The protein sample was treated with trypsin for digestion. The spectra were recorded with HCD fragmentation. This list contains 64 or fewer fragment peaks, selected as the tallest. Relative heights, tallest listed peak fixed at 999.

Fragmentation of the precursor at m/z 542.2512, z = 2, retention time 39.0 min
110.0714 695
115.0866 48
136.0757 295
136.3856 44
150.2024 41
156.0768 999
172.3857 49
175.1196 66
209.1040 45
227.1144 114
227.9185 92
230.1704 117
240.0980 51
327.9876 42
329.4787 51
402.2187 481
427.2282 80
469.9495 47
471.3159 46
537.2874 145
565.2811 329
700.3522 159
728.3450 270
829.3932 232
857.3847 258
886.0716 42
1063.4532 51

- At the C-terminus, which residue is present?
  H, that is, histidine.

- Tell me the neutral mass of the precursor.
  The m/z less the proton mass (1.00728), all multiplied by 2, is 1082.488 Da.

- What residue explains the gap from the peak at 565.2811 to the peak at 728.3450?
  Difference 163.0639, in line with tyrosine (Y) (residue mass 163.0633).

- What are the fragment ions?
  110.0714 (imm. H), 136.0757 (imm. Y), 156.0768 (y1+), 209.1040 (y2-H2O+), 227.1144 (y2+), 230.1704 (whole tag), 402.2187 (b2+), 537.2874 (a3+), 565.2811 (b3+), 700.3522 (a4+), 728.3450 (b4+), 829.3932 (a5+), 857.3847 (b5+)

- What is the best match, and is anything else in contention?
  [TMT6plex]-GDYYEAH, probability 98%

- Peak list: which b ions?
  b2, b3, b4 and b5.

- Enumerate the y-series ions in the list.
  y1 and y2.

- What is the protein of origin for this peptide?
  Golgi to ER traffic protein 4 homolog (GET4, Q7L5D6), residues 37 to 43.